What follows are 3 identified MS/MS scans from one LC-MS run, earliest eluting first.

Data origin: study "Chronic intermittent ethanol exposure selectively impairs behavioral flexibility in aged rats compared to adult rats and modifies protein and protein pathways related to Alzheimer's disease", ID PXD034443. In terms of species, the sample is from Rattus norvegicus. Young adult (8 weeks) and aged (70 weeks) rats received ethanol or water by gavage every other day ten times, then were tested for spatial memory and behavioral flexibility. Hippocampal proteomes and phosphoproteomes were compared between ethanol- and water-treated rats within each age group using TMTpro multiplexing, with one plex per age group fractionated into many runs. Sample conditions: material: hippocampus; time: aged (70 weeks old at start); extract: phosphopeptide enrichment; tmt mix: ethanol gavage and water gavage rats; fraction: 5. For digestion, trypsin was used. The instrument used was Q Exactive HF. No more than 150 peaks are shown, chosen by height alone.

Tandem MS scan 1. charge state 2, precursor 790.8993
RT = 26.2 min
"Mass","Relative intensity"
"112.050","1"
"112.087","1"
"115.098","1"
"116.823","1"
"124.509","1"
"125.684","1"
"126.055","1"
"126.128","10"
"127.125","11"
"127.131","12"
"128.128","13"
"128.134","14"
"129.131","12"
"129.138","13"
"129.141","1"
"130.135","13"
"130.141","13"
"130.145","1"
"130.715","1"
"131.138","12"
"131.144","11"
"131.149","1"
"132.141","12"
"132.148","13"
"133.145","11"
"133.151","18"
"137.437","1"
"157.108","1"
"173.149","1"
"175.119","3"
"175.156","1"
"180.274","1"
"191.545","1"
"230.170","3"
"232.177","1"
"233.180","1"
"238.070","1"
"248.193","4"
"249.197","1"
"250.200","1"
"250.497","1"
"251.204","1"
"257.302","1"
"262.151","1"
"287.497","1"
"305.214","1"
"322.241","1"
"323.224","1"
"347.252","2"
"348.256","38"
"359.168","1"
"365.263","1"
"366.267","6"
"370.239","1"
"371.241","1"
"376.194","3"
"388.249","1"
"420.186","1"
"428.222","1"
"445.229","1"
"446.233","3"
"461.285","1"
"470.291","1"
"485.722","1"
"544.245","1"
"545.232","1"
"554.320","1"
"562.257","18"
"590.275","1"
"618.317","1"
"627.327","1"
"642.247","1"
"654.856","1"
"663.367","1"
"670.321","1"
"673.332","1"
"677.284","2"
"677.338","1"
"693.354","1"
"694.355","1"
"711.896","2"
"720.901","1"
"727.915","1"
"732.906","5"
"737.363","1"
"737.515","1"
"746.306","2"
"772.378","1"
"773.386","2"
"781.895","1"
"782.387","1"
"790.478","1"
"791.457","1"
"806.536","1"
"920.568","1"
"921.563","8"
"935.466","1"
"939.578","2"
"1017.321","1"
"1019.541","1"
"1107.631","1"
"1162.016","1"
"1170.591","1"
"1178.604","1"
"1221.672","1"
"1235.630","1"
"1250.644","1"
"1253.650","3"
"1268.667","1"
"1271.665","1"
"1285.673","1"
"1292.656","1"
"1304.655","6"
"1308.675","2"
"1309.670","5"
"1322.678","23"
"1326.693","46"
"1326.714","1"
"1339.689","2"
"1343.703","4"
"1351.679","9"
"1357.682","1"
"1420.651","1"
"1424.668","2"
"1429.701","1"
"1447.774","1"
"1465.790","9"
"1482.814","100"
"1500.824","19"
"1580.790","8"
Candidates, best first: {"[TMTpro]-K[TMTpro]S[Phospho]DGENSR": 0.90}
Calculated monoisotopic mass: 1579.7852 Da
Residues the ladder does not order: G4-E5
What each peak is: 175.119: y1 +R, 262.151: y2 +S, 376.194: y3 +N, 562.257: y5 +GE, 677.284: y6 +D, 737.515: b1 +[TMTpro]-K[TMTpro], 1019.541: b3 +S[Phospho]D, 157.108: y1-H2O, 359.168: y3-NH3, 544.245: y5-H2O, 545.232: y5-NH3, 746.306: y7-H3PO4, 806.536: b2-H3PO4, 921.563: b3-H3PO4, 1107.631: b5-H3PO4, 554.320: b5-H3PO4++, 1221.672: b6-H3PO4, 654.856: b7-H3PO4++, 781.895: precursor-H2O++, 782.387: precursor-NH3++, 1580.790: precursor, 112.087: Imm-R-NH3, 305.214: whole tag, 126.128: reporter, 127.125: reporter, 127.131: reporter, 128.128: reporter, 128.134: reporter, 129.131: reporter, 129.138: reporter, 129.141: reporter, 130.135: reporter, 130.141: reporter, 130.145: reporter, 131.138: reporter, 131.144: reporter, 131.149: reporter, 132.141: reporter, 132.148: reporter, 133.145: reporter, 133.151: reporter

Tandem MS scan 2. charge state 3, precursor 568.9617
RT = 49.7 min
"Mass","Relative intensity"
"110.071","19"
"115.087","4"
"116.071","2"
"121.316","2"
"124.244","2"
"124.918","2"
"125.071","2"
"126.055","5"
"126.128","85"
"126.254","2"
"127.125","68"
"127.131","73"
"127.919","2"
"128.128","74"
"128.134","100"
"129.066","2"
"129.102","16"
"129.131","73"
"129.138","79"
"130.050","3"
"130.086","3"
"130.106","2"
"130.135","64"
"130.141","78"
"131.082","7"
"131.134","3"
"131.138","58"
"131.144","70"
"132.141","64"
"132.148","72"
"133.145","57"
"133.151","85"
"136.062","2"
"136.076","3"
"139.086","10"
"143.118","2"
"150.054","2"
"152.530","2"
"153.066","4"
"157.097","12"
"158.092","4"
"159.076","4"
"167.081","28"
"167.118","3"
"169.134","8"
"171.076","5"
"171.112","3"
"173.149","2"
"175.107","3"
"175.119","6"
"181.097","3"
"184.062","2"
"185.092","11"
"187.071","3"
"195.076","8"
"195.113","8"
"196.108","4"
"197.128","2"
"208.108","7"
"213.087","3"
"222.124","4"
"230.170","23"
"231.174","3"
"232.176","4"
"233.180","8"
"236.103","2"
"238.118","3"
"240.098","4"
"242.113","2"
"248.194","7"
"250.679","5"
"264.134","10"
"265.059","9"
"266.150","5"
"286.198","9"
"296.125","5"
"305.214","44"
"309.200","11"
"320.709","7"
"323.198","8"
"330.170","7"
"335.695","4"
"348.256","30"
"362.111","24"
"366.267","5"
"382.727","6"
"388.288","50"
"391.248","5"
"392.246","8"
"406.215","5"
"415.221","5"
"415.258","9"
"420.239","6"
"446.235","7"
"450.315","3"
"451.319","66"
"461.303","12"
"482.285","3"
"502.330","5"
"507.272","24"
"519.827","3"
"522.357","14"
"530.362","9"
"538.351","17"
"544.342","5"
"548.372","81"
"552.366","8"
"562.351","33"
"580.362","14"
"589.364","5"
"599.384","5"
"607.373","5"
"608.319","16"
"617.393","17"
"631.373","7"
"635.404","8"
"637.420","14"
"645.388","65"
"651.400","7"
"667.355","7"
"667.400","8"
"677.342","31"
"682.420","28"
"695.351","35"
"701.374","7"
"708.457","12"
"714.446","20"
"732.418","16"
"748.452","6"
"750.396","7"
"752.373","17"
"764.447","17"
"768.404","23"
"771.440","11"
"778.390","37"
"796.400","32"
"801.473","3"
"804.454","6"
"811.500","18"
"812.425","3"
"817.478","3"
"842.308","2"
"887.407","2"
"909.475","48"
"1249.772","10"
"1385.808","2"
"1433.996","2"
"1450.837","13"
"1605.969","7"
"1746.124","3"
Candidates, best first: {"[TMTpro]-SDTSTPPS[Phospho]PK[TMTpro]": 0.99}
Calculated monoisotopic mass: 1703.8628 Da
Residues the ladder does not order: P7-S8
What each peak is: 451.319: y1 +K[TMTpro], 548.372: y2 +P, 812.425: y4 +PS[Phospho], 909.475: y5 +P, 392.246: b1 +[TMTpro]-S, 507.272: b2 +D, 608.319: b3 +T, 695.351: b4 +S, 796.400: b5 +T, 530.362: y2-H2O, 617.393: y3-H3PO4, 309.200: y3-H3PO4++, 714.446: y4-H3PO4, 811.500: y5-H3PO4, 446.235: y5-H2O++, 677.342: b4-H2O, 778.390: b5-H2O, 667.355: a4, 768.404: a5, 362.111: internal PPS[Phospho], 305.214: whole tag, 126.128: reporter, 127.125: reporter, 127.131: reporter, 128.128: reporter, 128.134: reporter, 129.131: reporter, 129.138: reporter, 130.135: reporter, 130.141: reporter, 131.134: reporter, 131.138: reporter, 131.144: reporter, 132.141: reporter, 132.148: reporter, 133.145: reporter, 133.151: reporter

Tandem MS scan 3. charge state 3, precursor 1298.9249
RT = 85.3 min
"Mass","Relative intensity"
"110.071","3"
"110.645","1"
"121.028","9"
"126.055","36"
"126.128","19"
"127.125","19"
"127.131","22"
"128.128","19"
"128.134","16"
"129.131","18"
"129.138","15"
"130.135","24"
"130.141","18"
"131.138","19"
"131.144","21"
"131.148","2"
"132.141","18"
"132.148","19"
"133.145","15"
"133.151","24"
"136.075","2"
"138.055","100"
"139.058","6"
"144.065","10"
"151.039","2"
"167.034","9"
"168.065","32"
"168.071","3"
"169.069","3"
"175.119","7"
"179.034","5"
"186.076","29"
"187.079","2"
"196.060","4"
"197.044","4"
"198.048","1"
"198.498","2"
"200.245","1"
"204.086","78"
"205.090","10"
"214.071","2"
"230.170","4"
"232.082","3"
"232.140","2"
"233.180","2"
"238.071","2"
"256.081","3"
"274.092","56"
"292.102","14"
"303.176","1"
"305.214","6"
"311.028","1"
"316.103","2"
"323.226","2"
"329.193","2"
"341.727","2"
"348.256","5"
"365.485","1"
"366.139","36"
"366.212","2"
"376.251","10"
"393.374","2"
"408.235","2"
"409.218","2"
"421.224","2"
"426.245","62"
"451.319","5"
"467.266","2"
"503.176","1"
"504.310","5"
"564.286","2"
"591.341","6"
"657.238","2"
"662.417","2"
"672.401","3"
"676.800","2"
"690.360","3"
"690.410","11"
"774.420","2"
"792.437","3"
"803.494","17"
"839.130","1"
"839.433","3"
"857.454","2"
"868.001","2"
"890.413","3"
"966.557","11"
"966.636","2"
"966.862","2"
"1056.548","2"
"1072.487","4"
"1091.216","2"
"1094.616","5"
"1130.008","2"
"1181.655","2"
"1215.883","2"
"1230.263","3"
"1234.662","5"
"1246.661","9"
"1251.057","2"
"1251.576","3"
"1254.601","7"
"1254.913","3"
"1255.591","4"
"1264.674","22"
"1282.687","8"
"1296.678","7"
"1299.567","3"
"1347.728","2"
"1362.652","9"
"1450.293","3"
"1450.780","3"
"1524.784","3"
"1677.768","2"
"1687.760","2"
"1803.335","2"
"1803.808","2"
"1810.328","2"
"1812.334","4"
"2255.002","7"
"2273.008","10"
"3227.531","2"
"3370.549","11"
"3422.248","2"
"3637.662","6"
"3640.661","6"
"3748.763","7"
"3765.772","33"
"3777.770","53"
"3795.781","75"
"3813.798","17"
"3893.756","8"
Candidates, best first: {"[TMTpro]-AQSVLYQSDLDESESC[Carbamidomethyl]TAEDGATSRPLSS[Phospho]PPGR": 0.90, "[TMTpro]-AQSVLYQSDLDESESC[Carbamidomethyl]TAEDGATSRPLS[Phospho]SPPGR": 0.10}
Calculated monoisotopic mass: 3893.7587 Da
Residues the ladder does not order: L10-D11, E12-T17, A18-D20, G21-R25, P26-S29
What each peak is (top candidate): 175.119: y1 +R, 232.140: y2 +G, 329.193: y3 +P, 426.245: y4 +P, 890.413: y8, 1362.652: y13, 1677.768: y16 +AED, 376.251: b1 +[TMTpro]-A, 504.310: b2 +Q, 591.341: b3 +S, 690.410: b4 +V, 803.494: b5 +L, 966.557: b6 +Y, 1094.616: b7 +Q, 1181.655: b8 +S, 1296.678: b9 +D, 1524.784: b11 +LD, 408.235: y4-H2O, 409.218: y4-NH3, 792.437: y8-H3PO4, 1264.674: y13-H3PO4, 690.360: y14-H3PO4++, 1072.487: y21-H3PO4++, 2273.008: y22-H3PO4, 1251.057: y24-H3PO4++, 672.401: b4-H2O, 348.256: a1, 662.417: a4, 136.075: Imm-Y, 305.214: whole tag, 126.128: reporter, 127.125: reporter, 127.131: reporter, 128.128: reporter, 128.134: reporter, 129.131: reporter, 129.138: reporter, 130.135: reporter, 130.141: reporter, 131.138: reporter, 131.144: reporter, 131.148: reporter, 132.141: reporter, 132.148: reporter, 133.145: reporter, 133.151: reporter